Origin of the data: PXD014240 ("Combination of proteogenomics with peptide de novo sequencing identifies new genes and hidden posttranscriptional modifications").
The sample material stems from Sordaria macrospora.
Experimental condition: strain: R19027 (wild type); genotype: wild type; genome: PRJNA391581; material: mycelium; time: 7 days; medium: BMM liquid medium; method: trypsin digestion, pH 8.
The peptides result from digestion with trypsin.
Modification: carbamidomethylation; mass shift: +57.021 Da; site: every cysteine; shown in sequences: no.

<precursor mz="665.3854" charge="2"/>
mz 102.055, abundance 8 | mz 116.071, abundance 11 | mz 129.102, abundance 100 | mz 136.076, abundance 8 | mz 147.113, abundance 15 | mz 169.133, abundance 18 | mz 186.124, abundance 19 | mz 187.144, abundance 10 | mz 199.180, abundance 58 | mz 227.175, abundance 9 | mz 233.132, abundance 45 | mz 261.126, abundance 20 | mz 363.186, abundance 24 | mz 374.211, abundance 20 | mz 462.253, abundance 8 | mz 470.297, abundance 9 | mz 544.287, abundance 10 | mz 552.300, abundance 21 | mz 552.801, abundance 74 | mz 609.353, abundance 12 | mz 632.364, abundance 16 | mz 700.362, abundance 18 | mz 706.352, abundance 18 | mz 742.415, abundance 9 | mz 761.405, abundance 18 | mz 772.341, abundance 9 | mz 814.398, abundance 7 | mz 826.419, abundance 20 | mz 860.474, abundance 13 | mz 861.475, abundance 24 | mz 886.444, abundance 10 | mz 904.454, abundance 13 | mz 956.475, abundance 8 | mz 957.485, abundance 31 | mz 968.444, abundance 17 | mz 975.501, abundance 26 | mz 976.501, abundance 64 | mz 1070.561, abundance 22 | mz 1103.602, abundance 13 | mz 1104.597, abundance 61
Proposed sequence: LIKDVEGLVSEK - firm
Precursor mass error: +0.8 ppm; Share of listed intensity explained: 40%; Backbone bonds with an ion: 8 of 11; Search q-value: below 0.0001; Source protein: Transcription elongation factor Spt6 (SMACR_06525, A0A8S8ZCZ9); Observed mass: 1328.756 Da; Order taken from the database: G7-L8, S10-E11
Ion assignments:
| m/z | ion |
|---|---|
| 102.055 | imm(E) |
| 129.102 | y(1)-H2O |
| 147.113 | y(1) |
| 199.180 | a(2) |
| 227.175 | b(2) |
| 363.186 | y(3) |
| 462.253 | y(4) |
| 470.297 | b(4) |
| 552.300 | y(10)(2+) |
| 632.364 | y(6) |
| 761.405 | y(7) |
| 860.474 | y(8) |
| 957.485 | y(9)-H2O |
| 975.501 | y(9) |
| 1103.602 | y(10) |